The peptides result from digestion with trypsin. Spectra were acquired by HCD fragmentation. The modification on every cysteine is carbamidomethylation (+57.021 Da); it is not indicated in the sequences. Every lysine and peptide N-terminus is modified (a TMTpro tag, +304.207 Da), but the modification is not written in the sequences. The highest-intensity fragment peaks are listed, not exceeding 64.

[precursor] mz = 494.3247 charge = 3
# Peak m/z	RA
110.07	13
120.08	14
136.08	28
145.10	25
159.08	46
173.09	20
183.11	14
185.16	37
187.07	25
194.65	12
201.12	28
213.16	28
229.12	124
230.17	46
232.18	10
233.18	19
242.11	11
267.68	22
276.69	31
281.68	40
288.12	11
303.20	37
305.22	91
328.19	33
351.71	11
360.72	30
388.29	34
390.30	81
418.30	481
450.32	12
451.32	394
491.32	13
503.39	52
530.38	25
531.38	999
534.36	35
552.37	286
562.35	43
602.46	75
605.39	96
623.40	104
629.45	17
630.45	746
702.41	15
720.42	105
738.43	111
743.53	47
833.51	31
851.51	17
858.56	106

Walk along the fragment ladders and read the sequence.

Precursor m/z 494.3247, charge 3+, neutral mass 1479.952 Da.

y-ion series, C-terminus onward, starting at 19.018 (water plus a proton):
y1 451.32: +432.30 = K(+304.21)
y2 552.37: +101.05 = T
y3 623.40: +71.03 = A
y4 738.43: +115.03 = D
y5 851.51: +113.08 = L/I
Step from the last y ion to MH+: 629.45 = a gap, not read here

b series read N-terminus first; origin at a proton (1.007):
b1 418.30: +417.29 = L/I with the terminal +304.21
b2 531.38: +113.08 = L/I
b3 630.45: +99.07 = V
b4 743.53: +113.08 = L/I
b5 858.56: +115.03 = D
What remains between the final b ion and the whole peptide (MH+, less water)? 604.39 = a gap, not read here

The peptide that matches is LLVLDATK, with a calculated mass of 1479.952 Da. The steps do not tell L from I, so the letters chosen there are not shown by the ladders.

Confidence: 0.99
Peak annotations:
- AT-CO internal, 145.10
- DA-CO internal, 159.08
- AT internal, 173.09
- LV-CO internal, 185.16
- DA internal, 187.07
- LD-CO internal, 201.12
- LV internal, 213.16
- LD internal, 229.12
- y2-H2O++, 267.68
- y2++, 276.69
- DAT internal, 288.12
- y3-H2O++, 303.20
- intact tag, 305.22
- VLD internal, 328.19
- y4-H2O++, 360.72
- a1+, 390.30
- b1+, 418.30
- y1+, 451.32
- a2+, 503.39
- b2+, 531.38
- y2-H2O+, 534.36
- y2+, 552.37
- a3+, 602.46
- y3-H2O+, 605.39
- y3+, 623.40
- b3+, 630.45
- y4-H2O+, 720.42
- y4+, 738.43
- b4+, 743.53
- y5-H2O+, 833.51
- y5+, 851.51
- b5+, 858.56